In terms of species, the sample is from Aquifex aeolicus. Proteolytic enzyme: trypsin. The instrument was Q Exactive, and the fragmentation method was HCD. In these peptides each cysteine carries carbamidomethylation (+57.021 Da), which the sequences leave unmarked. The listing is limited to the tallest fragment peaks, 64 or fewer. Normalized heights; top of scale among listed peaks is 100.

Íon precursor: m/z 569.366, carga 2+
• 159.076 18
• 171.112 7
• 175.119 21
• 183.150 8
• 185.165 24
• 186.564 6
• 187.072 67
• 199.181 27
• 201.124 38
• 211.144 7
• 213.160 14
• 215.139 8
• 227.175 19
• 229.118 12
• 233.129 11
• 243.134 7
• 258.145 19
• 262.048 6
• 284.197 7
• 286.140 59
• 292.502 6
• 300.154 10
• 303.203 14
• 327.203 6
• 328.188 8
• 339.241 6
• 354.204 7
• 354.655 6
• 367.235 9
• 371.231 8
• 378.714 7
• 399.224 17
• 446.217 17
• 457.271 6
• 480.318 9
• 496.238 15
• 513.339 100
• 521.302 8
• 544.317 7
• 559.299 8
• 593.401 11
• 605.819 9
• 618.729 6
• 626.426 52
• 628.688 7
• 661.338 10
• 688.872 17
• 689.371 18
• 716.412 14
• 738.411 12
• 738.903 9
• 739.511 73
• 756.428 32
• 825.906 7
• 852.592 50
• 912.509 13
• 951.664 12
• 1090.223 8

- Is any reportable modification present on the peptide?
  No, there is none to report.

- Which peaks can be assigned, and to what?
  303.203: y3+ | 513.339: y5+ | 626.426: y6+ | 739.511: y7+ | 852.592: y8+ | 951.664: y9+ | 187.072: b2+ | 286.140: b3+ | 399.224: b4+ | 159.076: a2+ | 258.145: a3+ | 371.231: a4+ | 171.112: internal LG | 183.150: internal LP-CO | 185.165: internal VI-CO | 199.181: internal IL-CO | 201.124: internal EV-CO | 211.144: internal LP | 213.160: internal VI | 227.175: internal IL | 229.118: internal EV | 367.235: internal PLGV

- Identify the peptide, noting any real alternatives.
  GEVILLPLGVK
Confidence: 99%

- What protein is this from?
  Imidazole glycerol phosphate synthase subunit HisH (hisH, O66943), residues 105 to 115.